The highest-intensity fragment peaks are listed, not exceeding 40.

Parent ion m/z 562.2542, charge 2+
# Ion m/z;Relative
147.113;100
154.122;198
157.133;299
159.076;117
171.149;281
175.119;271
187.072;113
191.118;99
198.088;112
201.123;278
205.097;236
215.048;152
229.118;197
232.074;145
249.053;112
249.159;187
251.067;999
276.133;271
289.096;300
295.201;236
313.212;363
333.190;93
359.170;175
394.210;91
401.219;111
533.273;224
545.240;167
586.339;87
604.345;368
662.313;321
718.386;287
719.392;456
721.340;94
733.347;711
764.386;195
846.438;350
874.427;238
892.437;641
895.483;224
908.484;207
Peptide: AC(+57.02)GAC(+57.02)PLW(+3.99)GK, fairly high, 90%
Bonds covered: 6 of 9 | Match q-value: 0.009 | Taxon: Homo sapiens | Neutral mass: 1122.494 Da
Peak assignments: 147.11 y(1), 232.07 b(2), 289.10 b(3), 394.21 y(3), 604.35 y(5), 764.39 y(6), 892.44 y(8)

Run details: Source species: Homo sapiens. Sample details: material: laser-microdissected glomeruli (FFPE kidney biopsy); clinical group: dense deposit disease. Proteolysis was carried out with trypsin.